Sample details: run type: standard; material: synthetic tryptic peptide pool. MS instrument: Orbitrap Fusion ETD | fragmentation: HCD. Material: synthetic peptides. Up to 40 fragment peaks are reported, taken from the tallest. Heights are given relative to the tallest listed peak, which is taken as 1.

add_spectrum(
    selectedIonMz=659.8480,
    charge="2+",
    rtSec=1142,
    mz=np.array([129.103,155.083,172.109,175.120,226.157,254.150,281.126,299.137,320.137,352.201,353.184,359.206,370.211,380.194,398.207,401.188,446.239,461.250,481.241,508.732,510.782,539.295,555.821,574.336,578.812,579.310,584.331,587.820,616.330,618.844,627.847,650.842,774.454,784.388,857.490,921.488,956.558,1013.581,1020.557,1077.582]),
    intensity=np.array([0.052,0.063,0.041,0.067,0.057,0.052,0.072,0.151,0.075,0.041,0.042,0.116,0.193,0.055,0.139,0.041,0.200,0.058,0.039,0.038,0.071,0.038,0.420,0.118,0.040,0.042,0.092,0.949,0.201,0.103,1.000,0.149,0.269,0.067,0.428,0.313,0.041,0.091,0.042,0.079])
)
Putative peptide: SGPGVM(ox)LSKSPSR (very strong)
Modified residues: oxidation on M6; Molecular formula: C54H95N17O19S; Mass error: +7.9 ppm; Explained intensity: 92%; Backbone bonds with an ion: 10 of 12
Peaks accounted for: [(627.847, "p-64^2+"), (587.820, "y11^2+"), (857.490, "y8-64"), (555.821, "y11-64^2+"), (921.488, "y8"), (774.454, "y7"), (616.330, "y12^2+"), (446.239, "y4"), (370.211, "a5"), (299.137, "b4"), (650.842, "p-18^2+"), (398.207, "b5"), (574.336, "y5"), (359.206, "y3"), (584.331, "y12-64^2+"), (1013.581, "y10-64"), (1077.582, "y10"), (281.126, "b4-18"), (510.782, "y9^2+"), (175.120, "y1"), (155.083, "internal GP"), (461.250, "y8^2+"), (380.194, "b5-18"), (254.150, "internal PGV"), (579.310, "y11-17^2+"), (1020.557, "y9"), (956.558, "y9-64"), (401.188, "internal PGVM(ox)"), (578.812, "y11-18^2+"), (481.241, "b6-64"), (539.295, "y10^2+")]